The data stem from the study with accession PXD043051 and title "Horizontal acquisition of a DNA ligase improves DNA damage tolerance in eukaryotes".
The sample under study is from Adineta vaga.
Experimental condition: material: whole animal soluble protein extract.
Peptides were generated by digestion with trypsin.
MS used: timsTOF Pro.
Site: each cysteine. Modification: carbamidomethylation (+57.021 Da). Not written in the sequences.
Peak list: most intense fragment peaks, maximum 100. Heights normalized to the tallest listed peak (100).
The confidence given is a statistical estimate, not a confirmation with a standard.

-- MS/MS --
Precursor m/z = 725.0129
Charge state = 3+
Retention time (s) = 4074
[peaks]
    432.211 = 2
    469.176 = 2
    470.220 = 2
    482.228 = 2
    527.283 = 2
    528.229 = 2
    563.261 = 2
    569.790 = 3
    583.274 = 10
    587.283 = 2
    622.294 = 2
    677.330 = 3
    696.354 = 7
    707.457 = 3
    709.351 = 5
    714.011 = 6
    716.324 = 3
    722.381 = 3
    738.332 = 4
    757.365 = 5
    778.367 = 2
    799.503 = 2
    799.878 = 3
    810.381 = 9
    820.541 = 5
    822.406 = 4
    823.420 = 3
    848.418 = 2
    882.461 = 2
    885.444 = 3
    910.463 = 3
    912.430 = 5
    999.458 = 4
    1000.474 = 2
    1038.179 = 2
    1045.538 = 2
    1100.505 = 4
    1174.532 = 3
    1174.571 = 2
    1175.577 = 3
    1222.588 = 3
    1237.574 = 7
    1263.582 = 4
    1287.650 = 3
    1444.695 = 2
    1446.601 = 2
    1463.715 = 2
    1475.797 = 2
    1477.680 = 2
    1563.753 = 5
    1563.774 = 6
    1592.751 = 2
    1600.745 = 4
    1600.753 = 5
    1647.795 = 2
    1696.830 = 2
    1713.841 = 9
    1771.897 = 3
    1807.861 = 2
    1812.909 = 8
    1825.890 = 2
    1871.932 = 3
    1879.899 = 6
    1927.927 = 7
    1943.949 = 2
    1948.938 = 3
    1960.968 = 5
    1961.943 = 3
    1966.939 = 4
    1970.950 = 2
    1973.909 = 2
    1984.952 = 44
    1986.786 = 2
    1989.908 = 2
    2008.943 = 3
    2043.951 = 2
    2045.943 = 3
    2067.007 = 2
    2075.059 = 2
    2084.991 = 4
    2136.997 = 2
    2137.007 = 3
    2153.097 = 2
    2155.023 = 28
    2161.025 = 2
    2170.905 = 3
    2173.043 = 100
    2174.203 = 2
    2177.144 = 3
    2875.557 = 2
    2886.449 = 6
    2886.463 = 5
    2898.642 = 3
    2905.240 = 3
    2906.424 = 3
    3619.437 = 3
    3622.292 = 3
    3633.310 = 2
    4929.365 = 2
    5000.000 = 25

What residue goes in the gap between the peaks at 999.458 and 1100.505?
The spacing comes out at 101.047. That corresponds to threonine (T), residue mass 101.048.

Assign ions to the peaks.
482.228 -> y4 | 583.274 -> y5 +T | 696.354 -> y6 +L | 912.430 -> y8 +TD | 999.458 -> y9 +S | 1100.505 -> y10 +T | 1263.582 -> y11 +Y | 757.365 -> y13^2 +HL | 1600.753 -> y14 +S | 1713.841 -> y15 +L | 1812.909 -> y16 +V | 1927.927 -> y17 +D | 1984.952 -> y18 +G | 910.463 -> b9 | 1174.571 -> b11 +YT | 1477.680 -> b14 +STD | 1696.830 -> y15-NH3 | 848.418 -> y15-H2O^2 | 1966.939 -> y18-H2O | 622.294 -> b12-H2O^2 | 2008.943 -> b19-H2O | 2173.043 -> precursor

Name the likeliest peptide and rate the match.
{"STGDVLSHLYTSTDLTYDGK": "99%"}

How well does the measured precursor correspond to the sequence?
Theory gives m/z 725.0147; the error is then -2.5 ppm.